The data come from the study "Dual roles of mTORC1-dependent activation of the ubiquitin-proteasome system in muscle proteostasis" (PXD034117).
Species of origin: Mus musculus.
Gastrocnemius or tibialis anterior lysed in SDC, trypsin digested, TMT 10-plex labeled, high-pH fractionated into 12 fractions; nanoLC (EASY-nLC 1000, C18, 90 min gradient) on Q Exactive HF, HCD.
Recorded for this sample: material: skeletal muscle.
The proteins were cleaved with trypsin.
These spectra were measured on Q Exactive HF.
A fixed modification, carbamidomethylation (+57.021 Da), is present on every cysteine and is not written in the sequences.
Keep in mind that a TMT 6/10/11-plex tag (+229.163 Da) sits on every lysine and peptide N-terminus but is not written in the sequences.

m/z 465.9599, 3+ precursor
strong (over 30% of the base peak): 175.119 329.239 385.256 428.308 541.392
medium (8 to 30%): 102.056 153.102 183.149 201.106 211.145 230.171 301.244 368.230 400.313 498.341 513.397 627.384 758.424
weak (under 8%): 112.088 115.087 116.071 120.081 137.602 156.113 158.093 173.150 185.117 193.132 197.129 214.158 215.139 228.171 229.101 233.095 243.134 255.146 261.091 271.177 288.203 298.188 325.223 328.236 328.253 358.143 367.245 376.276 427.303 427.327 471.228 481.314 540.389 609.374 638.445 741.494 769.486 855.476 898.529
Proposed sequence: VVLPMELPIR
Estimated probability: 99%
Chemical formula: C62[13C]4H115N14[15N]O15S | Monoisotopic mass: 1394.8522 Da | Error: +4.0 ppm | Bonds covered: 9 of 9 | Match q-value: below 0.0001 | Precursor neutral mass: 1394.858 Da
Interpreted peaks: y1+ 175.119; y2+ 288.203; y3+ 385.256; y3++ 193.132; y4+ 498.341; y5+ 627.384; y6+ 758.424; y7+ 855.476; b1+ 329.239; b2+ 428.308; b3+ 541.392; b4+ 638.445; b5+ 769.486; b6+ 898.529; y1-NH3+ 158.093; y2-NH3+ 271.177; y3-H2O+ 367.245; y3-NH3+ 368.230; y4-NH3+ 481.314; y5-H2O+ 609.374; a1+ 301.244; a2+ 400.313; a3+ 513.397; a5+ 741.494; int(LP-CO) 183.149; int(PM-CO) 201.106; int(LP) 211.145; int(EL-CO) 215.139; int(PM) 229.101; int(ME-CO) 233.095; int(EL) 243.134; int(ME) 261.091; int(PME) 358.143; int(LPME) 471.228; imm E 102.056; imm R-NH3 112.088; intact tag 230.171